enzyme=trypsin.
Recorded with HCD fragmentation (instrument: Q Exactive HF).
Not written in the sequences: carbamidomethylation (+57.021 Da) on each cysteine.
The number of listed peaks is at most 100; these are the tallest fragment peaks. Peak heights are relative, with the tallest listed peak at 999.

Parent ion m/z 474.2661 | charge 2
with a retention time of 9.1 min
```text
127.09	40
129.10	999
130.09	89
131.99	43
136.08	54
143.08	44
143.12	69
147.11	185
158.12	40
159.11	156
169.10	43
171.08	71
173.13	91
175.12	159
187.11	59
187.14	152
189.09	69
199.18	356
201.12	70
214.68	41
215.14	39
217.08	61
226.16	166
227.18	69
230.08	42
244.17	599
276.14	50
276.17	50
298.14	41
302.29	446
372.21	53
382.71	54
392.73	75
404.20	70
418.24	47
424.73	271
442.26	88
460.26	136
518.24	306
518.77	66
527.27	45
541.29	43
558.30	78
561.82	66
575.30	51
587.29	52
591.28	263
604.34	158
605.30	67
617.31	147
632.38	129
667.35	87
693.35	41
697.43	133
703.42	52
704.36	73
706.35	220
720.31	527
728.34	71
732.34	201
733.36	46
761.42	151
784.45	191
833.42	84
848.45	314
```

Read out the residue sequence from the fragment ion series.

The precursor at m/z 474.2661, charge 2+, has a neutral mass of 946.518 Da.

The y ladder begins at 19.018 (water plus a proton) and is read from the C-terminus:
y1 147.11: +128.09 = K
y2 244.17: +97.06 = P
y(n) 632.38: +388.21 = a gap that this step does not resolve
y(n) 761.42: +129.04 = E
y(n) 848.45: +87.03 = S
From the last y ion up to MH+: 99.07 = V

With a proton (1.007) as the starting point, the b ladder from the N-terminus reads:
b2 187.11: +186.10 = possibly S + V
b(n) 591.28: +404.17 = a gap that this step does not resolve
b(n) 704.36: +113.08 = L/I
From the last b ion to the whole peptide (MH+, less water): 225.15 = possibly K + P

Across the two ladders, b 591.28 to the complement of y 632.38: 275.13 = possibly F + Q, or K + M(+15.99)

The steps fix VSE(275.13 Da)LPK, where a mass stands for residues that they leave open. L = Leu or Ile.

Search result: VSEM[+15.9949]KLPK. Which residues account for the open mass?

275.13 Da is M[+15.9949]K, whose residues add up to 275.130.
The peptide's calculated mass is 946.516 Da.

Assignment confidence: 0.99
Peak identities: 147.11 (y1+), 244.17 (y2+), 632.38 (y5+), 761.42 (y6+), 848.45 (y7+), 424.73 (y7++), 187.11 (b2+), 591.28 (b5+), 704.36 (b6+), 129.10 (y1-H2O+), 130.09 (y1-NH3+), 226.16 (y2-H2O+), 697.43 (y6-CH4SO+), 372.21 (y6-H2O++), 784.45 (y7-CH4SO+), 392.73 (y7-CH4SO++), 169.10 (b2-H2O+), 298.14 (b3-H2O+), 159.11 (a2+)
Further peaks fit a co-eluting peptide: KMTVTDQVNCPK (3+), giving 404.20 (y3+), 460.26 (b4+), 518.24 (y4+), 617.31 (y5+)